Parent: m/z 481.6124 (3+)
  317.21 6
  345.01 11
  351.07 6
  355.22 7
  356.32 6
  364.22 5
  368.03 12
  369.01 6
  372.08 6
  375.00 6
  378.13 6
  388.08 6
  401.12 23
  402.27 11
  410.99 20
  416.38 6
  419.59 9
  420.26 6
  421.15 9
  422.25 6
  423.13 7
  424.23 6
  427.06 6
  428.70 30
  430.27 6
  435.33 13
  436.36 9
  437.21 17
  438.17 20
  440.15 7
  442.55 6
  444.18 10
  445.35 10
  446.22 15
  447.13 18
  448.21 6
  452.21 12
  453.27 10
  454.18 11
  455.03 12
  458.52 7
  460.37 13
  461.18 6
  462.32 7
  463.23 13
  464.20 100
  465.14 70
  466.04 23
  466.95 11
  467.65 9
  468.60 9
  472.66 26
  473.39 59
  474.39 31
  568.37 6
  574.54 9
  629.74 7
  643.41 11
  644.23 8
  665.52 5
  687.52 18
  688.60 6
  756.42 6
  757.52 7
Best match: [Carbamidomethyl]-GAKAEEILEKGLK
How sure: unlikely, 20%
Alternative assignments: GAKAE[Carbamidomethyl]EILEKGLK [unlikely, 5%]; something unlisted [likely, 75%]
Observed mass: 1441.815 Da
Assignments for the leading candidate: 401.12 y7 2+; 687.52 y6; 435.33 b8 2+; 643.41 b6; 445.35 y4; 574.54 y5; 317.21 y3; 756.42 b7; 688.60 y6 iso1

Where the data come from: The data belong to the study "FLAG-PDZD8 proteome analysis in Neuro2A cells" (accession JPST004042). Taxonomy: Mus musculus. The study identifies proteins that bind PDZD8 in mouse Neuro2A cells. The FLAG-PDZD8 complex was immunopurified from cells stably expressing FLAG-PDZD8 or a control vector, separated by SDS-PAGE and analysed by shotgun proteomics; proteins found in the control were subtracted. Recorded for this sample: strain: Neuro2A; material: cells; extract: anti-FLAG immunoprecipitate, SDS-PAGE separated. Enzyme: trypsin. Tandem mass spectra were obtained on LTQ Orbitrap. Fragment m/z values are accurate only to about 0.5.